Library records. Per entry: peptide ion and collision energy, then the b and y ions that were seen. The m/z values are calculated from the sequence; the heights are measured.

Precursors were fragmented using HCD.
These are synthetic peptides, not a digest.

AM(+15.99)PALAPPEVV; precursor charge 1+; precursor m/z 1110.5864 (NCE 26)
993.507/0.04 "b10"
892.514/0.09 "y9"
668.344/0.03 "b7"
611.340/0.09 "y6"
571.291/0.14 "b6"
540.303/1.00 "y5"
500.254/0.05 "b5"
443.250/0.02 "y4"
387.170/0.02 "b4"

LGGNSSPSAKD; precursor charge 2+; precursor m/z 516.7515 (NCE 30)
919.412/0.73 "y10"
862.390/0.33 "y9"
805.369/0.11 "y8"
691.326/0.22 "y7"
604.294/0.18 "y6"
517.262/1.00 "y5"
429.209/0.03 "b5"
420.209/0.07 "y4"
342.177/0.09 "b4"
333.177/0.09 "y3"
262.140/0.10 "y2"
228.134/0.10 "b3"
171.113/0.29 "b2"

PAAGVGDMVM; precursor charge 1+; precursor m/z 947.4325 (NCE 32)
798.381/0.21 "b9"
699.313/0.35 "b8"
568.273/0.89 "b7"
453.246/0.12 "b6"
396.224/0.52 "b5"
297.156/1.00 "b4"
240.134/0.46 "b3"
169.097/0.34 "b2"

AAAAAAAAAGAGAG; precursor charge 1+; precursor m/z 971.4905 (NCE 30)
825.421/0.06 "b12"
768.400/0.05 "b11"
697.363/0.28 "b10"
640.341/0.17 "b9"
569.304/0.68 "b8"
545.268/0.03 "y8"
498.267/1.00 "b7"
474.231/0.04 "y7"
427.230/0.88 "b6"
403.194/0.03 "y6"
356.193/0.56 "b5"
332.156/0.02 "y5"
285.156/0.27 "b4"
214.119/0.10 "b3"
143.081/0.01 "b2"

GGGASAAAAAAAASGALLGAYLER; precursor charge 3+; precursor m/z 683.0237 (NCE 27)
1226.612/0.05 "b17"
1220.663/0.03 "y12"
1149.626/0.05 "y11"
1113.528/0.17 "b16"
1062.594/0.06 "y10"
1042.491/0.04 "b15"
1005.573/0.04 "y9"
985.470/0.02 "b14"
934.536/0.12 "y8"
898.438/0.06 "b13"
827.401/0.06 "b12"
821.452/0.34 "y7"
756.363/0.06 "b11"
708.367/1.00 "y6"
685.326/0.06 "b10"
651.346/0.16 "y5"
614.289/0.08 "b9"
580.309/0.12 "y4"
543.252/0.05 "b8"
472.215/0.05 "b7"
417.246/0.06 "y3"
411.229/0.02 "y7^2"
401.178/0.04 "b6"
330.141/0.03 "b5"
304.162/0.06 "y2"
243.109/0.04 "b4"
175.119/0.04 "y1"
172.072/0.02 "b3"

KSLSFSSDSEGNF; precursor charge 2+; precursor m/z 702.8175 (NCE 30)
1239.549/0.58 "b12"
1125.506/0.94 "b11"
1068.484/0.71 "b10"
939.442/0.54 "b9"
852.410/0.89 "b8"
737.383/0.21 "b7"
650.351/0.44 "b6"
620.278/0.07 "b12^2"
563.319/0.70 "b5"
534.746/0.08 "b10^2"
470.225/0.14 "b9^2"
466.193/0.06 "y4"
426.709/0.07 "b8^2"
416.250/0.25 "b4"
337.151/0.18 "y3"
329.218/0.36 "b3"
280.129/0.45 "y2"
216.134/0.13 "b2"
166.086/1.00 "y1"